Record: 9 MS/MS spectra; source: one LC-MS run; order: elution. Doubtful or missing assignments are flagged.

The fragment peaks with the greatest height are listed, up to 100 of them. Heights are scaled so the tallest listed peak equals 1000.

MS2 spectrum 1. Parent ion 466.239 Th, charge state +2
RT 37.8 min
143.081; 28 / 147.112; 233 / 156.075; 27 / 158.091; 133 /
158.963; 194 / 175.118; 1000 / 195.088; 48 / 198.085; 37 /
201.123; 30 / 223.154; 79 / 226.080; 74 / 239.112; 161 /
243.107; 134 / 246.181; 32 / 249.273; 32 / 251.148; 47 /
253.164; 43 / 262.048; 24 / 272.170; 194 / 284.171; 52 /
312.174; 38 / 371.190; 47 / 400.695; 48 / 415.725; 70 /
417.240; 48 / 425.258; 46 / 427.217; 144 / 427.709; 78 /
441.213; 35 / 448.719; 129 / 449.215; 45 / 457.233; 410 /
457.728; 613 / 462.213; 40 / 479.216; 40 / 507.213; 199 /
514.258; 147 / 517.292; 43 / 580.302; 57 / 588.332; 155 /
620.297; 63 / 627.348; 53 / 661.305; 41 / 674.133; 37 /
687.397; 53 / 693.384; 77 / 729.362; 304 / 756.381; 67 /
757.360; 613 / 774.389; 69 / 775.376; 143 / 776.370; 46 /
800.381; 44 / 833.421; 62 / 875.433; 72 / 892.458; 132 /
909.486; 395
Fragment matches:
175.118	y1+
457.728	parent-NH3++
757.360	b6+
457.233	parent-H2O++
729.362	a6+
507.213	b4+
243.107	b2+
158.091	y1-NH3+
223.154	internal IH-CO
226.080	b2-NH3+
620.297	b5+
251.148	internal IH
425.258	y3+
479.216	a4+
312.174	y2+
Best candidate: QNLEIHR plus a sodium ion in place of a proton (+21.982 Da), site not determined
Chance of being right: 0.85

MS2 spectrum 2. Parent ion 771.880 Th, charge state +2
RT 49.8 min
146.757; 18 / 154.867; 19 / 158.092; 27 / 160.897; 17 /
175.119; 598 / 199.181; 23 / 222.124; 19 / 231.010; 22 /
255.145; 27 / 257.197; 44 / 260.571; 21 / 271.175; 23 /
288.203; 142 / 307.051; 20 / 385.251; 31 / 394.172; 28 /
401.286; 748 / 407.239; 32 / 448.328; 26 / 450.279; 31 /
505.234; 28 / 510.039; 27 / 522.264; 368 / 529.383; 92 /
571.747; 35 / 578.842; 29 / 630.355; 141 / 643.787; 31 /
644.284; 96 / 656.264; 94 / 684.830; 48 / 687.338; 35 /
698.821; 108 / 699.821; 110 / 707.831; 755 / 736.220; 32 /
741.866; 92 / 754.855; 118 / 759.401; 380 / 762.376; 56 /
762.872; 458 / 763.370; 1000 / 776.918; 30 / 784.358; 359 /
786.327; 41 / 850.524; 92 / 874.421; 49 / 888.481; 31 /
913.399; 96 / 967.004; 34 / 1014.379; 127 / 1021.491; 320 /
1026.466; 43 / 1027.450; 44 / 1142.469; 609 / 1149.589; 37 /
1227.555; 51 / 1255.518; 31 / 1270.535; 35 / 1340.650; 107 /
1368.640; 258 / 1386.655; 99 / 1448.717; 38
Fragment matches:
763.370	parent-NH3++
707.831	y11++
401.286	y3+
1142.469	b9+
175.119	y1+
762.872	parent-H2O++
759.401	y6+
522.264	b4+
784.358	b6+
1021.491	y8+
1368.640	b11+
288.203	y2+
630.355	y5+
698.821	y11-H2O++
1340.650	a11+
913.399	b7+
874.421	y7+
684.830	b11++
257.197	b2+
1027.450	b8+
643.787	y10++
385.251	b3+
505.234	b4-NH3+
394.172	internal KQD(na)
158.092	y1-NH3+
271.175	y2-NH3+
Best candidate: KKQDFDENDILR + a sodium ion in place of a proton (+21.982 Da) (site open)
Chance of being right: 0.90

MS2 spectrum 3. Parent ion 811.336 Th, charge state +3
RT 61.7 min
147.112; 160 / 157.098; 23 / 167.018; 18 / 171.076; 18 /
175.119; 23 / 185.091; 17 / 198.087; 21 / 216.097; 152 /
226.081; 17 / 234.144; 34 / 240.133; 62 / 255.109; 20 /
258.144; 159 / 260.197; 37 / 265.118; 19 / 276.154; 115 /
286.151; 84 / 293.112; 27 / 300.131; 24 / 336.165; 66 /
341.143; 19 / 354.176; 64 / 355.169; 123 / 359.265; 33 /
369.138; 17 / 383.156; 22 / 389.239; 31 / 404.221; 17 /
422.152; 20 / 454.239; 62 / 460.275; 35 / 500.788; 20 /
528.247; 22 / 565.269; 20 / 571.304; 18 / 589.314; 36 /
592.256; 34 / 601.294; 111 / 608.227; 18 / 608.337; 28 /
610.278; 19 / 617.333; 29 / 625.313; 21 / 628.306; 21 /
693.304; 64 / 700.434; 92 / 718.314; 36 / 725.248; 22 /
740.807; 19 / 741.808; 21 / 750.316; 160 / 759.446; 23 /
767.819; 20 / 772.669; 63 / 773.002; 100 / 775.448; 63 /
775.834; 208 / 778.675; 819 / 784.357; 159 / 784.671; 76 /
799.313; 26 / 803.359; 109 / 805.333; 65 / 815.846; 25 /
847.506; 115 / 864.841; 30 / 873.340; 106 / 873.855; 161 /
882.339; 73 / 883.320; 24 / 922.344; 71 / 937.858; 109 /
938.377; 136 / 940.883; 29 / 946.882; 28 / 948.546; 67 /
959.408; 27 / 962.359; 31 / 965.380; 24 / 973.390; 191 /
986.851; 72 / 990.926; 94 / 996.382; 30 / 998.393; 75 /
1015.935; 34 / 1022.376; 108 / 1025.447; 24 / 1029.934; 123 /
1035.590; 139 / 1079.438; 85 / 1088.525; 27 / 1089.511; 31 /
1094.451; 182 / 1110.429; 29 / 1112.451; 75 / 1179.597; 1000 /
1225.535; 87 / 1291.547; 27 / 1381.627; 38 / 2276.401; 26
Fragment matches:
778.675	parent-H3PO4+++
775.834	y13++
973.390	b18-H3PO4++
1094.451	b20-H3PO4++
147.112	y1+
750.316	b14-H3PO4++
784.357	b8-H3PO4+
258.144	y2-H2O+
216.097	internal ASG
1029.934	b19-H3PO4++
355.169	b3-H3PO4+
276.154	y2+
1022.376	b18++
873.340	b16-H3PO4++
1079.438	y9+
286.151	b2+
882.339	b8+
986.851	b17++
922.344	b16++
805.333	parent-H2O+++
454.239	b4-H3PO4+
718.314	y12++
589.314	y5+
460.275	y4+
389.239	y3+
864.841	b15++
940.883	y17++
799.313	b14++
815.846	b15-H3PO4++
528.247	b10-H3PO4++
198.087	internal ASG-H2O
741.808	b13++
571.304	y5-H2O+
Best candidate: RES(ph)VASGDDRAEEDMDEALEK
Chance of being right: 0.95
Modifications: phosphorylation on S3 | Calculated monoisotopic mass: 2430.9846 Da | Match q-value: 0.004

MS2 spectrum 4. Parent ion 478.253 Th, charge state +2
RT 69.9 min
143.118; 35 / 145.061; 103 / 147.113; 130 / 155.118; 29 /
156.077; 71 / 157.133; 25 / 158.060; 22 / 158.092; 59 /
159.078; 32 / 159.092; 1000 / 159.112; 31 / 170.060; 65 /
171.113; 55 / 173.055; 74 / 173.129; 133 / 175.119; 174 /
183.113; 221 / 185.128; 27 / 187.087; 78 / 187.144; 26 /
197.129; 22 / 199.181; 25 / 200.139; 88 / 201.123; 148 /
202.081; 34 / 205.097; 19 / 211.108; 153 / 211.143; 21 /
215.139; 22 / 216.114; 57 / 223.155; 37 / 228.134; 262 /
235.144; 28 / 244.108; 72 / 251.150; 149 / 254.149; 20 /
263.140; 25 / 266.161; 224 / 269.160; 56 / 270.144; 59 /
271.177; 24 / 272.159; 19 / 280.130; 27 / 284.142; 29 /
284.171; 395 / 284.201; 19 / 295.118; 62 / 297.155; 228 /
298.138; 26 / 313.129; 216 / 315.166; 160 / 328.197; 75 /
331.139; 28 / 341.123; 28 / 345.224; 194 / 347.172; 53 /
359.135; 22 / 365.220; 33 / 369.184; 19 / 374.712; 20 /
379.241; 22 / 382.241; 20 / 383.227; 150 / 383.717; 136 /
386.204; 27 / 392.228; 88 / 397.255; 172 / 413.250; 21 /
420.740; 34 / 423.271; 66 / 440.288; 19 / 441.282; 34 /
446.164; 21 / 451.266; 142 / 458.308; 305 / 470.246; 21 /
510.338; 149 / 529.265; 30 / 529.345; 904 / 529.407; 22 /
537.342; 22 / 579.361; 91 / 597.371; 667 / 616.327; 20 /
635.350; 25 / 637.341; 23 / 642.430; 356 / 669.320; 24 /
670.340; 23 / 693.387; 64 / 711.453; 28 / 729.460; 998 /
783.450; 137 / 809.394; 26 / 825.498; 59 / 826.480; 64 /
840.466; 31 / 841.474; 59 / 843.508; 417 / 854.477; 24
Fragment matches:
159.092	immonium W
597.371	y5+
284.171	y2+
266.161	y2-H2O+
397.255	y3+
383.227	y6-H2O++
510.338	y4+
451.266	internal SLLH
783.450	y6+
383.717	y6-NH3++
147.113	y1+
145.061	a2+
579.361	y5-H2O+
392.228	y6++
173.055	b2+
420.740	y7++
840.466	y7+
341.123	b3-H2O+
331.139	a3+
809.394	b7+
359.135	b3+
446.164	b4+
Best candidate: N(deam)GWSLLHK
Chance of being right: 0.99
Modifications: deamidation on N1 | Calculated monoisotopic mass: 954.4923 Da | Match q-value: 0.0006

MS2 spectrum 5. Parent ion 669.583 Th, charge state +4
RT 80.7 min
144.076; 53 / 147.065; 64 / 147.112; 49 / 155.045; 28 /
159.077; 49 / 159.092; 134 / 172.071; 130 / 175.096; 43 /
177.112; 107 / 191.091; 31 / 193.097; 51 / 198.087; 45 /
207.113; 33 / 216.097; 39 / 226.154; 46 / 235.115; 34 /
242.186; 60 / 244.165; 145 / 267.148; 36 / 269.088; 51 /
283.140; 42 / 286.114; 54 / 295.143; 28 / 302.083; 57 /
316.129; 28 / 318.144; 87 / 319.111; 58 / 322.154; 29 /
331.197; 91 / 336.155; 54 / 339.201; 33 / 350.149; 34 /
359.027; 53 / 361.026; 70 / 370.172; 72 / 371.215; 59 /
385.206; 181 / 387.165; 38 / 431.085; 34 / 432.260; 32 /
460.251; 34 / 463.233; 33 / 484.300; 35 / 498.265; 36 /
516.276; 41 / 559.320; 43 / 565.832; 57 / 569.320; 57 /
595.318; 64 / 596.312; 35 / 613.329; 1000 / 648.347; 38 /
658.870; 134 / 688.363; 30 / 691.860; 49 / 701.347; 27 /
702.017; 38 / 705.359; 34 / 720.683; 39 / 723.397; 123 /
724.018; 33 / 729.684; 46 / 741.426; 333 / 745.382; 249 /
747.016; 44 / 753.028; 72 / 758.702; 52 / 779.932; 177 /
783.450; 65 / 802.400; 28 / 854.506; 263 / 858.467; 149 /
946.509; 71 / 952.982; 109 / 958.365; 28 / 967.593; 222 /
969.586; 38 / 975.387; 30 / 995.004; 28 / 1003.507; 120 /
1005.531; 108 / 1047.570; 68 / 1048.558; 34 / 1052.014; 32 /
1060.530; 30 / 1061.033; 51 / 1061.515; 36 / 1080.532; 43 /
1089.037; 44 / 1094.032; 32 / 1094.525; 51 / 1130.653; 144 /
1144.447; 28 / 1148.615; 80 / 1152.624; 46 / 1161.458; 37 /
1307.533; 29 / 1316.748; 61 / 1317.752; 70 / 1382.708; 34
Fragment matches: no ion series assigned
Best candidate: no reliable match

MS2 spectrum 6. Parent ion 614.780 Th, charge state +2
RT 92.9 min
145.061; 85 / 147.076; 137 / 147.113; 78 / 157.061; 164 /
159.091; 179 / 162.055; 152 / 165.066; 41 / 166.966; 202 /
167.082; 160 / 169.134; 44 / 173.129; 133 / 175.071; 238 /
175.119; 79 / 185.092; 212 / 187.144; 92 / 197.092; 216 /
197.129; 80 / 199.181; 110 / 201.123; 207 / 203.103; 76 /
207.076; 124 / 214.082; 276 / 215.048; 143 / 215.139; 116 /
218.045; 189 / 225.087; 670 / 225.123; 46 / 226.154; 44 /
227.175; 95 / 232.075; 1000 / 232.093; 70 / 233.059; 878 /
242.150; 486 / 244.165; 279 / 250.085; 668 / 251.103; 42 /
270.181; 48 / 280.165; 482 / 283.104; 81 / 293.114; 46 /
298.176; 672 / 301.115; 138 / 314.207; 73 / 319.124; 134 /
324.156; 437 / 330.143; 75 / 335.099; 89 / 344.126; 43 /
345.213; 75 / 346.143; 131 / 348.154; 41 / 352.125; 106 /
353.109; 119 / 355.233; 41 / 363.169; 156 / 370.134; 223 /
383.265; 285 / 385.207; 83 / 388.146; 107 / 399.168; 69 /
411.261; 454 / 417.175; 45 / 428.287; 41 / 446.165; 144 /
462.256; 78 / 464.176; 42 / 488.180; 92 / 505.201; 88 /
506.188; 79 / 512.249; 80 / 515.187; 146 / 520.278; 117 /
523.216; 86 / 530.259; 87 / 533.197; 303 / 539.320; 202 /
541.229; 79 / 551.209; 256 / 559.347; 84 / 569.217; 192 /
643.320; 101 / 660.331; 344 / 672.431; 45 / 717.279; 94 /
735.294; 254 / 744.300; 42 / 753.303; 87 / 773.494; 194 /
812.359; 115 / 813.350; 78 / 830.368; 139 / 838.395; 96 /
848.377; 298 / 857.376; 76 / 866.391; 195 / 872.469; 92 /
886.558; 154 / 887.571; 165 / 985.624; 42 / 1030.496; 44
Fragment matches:
232.075	y2-H2O+
233.059	y2-NH3+
298.176	internal PSL
250.085	y2+
280.165	internal PSL-H2O
411.261	internal PSLL
660.331	y6+
848.377	b9-H2O+
214.082	b3-H2O+
551.209	b6-H2O+
735.294	b8-H2O+
175.071	b2+
539.320	internal PSLLQ
866.391	b9+
569.217	b6+
157.061	b2-H2O+
363.169	y3+
301.115	b4-H2O+
147.076	a2+
319.124	b4+
346.143	y3-NH3+
388.146	b5-H2O+
838.395	a9+
753.303	b8+
541.229	a6+
330.143	internal SYP-H2O
314.207	internal SLL
232.093	b3+
355.233	internal LLQ
348.154	internal SYP
Best candidate: SSGSSYPSLLQC
Chance of being right: 0.99
Modifications: none | Calculated monoisotopic mass: 1227.5442 Da | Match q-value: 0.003

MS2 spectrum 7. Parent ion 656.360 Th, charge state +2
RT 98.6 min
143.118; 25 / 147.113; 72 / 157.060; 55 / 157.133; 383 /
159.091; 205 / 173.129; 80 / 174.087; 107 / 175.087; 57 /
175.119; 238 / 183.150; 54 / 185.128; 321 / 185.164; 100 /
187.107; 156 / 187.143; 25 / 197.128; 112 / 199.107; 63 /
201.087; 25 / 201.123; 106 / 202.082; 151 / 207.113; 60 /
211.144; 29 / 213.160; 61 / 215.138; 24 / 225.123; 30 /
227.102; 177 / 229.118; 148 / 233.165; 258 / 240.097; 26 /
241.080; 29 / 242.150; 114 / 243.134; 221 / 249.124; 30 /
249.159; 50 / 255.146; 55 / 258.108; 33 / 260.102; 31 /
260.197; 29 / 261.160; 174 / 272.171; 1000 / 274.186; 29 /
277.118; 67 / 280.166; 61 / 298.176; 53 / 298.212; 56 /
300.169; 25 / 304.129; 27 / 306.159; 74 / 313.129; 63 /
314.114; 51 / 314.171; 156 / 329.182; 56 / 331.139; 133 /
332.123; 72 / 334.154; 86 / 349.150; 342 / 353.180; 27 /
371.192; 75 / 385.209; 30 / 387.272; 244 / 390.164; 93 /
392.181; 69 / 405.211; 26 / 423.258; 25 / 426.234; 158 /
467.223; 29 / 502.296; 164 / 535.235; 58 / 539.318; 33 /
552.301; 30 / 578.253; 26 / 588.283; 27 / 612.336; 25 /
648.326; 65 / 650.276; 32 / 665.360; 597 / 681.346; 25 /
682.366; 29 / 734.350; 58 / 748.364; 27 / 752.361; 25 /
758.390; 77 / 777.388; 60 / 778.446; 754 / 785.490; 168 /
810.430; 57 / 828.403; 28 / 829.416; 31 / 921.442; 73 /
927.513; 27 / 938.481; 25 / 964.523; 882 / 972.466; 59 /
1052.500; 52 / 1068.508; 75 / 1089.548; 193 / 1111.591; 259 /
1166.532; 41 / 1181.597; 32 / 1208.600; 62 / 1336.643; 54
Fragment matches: no ion series assigned
Best candidate: not identified

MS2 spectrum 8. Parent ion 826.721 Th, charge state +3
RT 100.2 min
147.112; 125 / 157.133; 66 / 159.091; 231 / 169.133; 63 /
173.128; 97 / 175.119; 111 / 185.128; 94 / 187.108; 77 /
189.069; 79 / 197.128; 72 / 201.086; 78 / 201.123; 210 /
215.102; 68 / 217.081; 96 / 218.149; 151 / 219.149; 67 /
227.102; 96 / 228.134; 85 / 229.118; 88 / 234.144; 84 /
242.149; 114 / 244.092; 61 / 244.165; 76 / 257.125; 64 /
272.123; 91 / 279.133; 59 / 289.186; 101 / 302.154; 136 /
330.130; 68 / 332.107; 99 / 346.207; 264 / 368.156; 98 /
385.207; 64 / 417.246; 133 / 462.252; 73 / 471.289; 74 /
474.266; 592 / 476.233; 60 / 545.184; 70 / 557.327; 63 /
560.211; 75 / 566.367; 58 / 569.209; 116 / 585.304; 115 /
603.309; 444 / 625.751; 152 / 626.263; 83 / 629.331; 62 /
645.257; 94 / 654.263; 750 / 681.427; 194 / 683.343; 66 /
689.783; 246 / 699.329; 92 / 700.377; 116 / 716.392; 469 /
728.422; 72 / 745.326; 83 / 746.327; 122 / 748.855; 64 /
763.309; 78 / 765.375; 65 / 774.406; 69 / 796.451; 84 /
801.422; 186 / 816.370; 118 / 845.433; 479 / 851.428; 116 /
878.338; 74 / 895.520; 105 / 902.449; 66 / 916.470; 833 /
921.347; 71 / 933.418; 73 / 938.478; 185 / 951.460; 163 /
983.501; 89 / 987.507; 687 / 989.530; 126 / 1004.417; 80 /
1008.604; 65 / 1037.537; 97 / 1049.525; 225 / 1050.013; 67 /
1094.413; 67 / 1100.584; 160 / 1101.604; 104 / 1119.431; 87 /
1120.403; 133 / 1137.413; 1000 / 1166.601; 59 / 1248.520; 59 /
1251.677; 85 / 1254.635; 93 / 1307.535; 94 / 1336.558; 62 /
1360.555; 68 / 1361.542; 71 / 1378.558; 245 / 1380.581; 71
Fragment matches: no ion series assigned
Best candidate: no reliable match

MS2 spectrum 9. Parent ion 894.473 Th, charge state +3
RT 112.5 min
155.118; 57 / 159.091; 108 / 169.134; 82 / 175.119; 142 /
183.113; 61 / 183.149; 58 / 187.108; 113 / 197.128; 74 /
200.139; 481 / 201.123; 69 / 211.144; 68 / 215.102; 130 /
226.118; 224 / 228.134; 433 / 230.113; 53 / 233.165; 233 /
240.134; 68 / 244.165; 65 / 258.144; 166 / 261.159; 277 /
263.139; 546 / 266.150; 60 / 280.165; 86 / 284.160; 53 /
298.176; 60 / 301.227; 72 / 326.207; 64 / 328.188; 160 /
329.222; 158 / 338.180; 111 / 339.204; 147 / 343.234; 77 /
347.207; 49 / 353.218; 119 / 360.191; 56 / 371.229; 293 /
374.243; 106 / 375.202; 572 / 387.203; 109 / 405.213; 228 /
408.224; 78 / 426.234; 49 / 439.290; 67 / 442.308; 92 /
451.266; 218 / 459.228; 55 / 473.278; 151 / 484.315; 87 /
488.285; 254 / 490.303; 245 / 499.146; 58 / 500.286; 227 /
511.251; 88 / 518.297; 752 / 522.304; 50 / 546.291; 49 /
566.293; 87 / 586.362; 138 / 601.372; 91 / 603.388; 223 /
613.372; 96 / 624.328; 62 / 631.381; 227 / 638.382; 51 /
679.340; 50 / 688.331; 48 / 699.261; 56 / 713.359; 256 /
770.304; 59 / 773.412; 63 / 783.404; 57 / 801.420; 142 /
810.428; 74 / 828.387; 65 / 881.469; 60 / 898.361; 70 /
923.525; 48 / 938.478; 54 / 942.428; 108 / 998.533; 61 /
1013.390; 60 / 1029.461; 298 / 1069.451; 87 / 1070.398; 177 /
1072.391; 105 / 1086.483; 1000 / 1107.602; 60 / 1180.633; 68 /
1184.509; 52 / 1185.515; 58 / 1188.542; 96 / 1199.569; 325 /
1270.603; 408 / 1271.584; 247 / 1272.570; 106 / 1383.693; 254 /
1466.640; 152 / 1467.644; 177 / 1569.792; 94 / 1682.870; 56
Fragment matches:
1086.483	y9+
375.202	b3+
200.139	a2+
228.134	b2+
1270.603	y11+
1199.569	y10+
1029.461	y8+
371.229	internal SVIA
713.359	y5+
1383.693	y12+
488.285	b4+
451.266	y3+
258.144	internal LGS
339.204	internal PQL
175.119	y1+
338.180	y2+
942.428	y7+
374.243	internal IFI
1569.792	y14+
601.372	b5+
566.293	y4+
1069.451	y9-NH3+
1180.633	b11-H2O+
240.134	internal LGS-H2O
828.387	y6+
773.412	b7+
998.533	b9+
1682.870	y15+
638.382	internal PQLSVI
426.234	internal PQLS
347.207	a3+
Best candidate: NIFILGDPQLSVIALGSNDFDIYR isolated at M+1
Chance of being right: 0.99
Modifications: none | Calculated monoisotopic mass: 2679.3908 Da | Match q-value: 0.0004

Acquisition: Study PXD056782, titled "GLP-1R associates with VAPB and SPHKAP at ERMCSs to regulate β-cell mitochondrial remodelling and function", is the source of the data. Derived from Rattus norvegicus. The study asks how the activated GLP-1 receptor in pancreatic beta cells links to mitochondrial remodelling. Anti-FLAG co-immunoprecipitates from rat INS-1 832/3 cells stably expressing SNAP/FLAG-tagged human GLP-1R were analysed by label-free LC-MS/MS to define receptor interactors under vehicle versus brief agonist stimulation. Sample conditions: material: beta cell line (insulinoma cells); extract: anti-FLAG co-immunoprecipitate, on-bead tryptic digest. Digestion: trypsin. The instrument in this experiment was Q Exactive; ions were fragmented by HCD.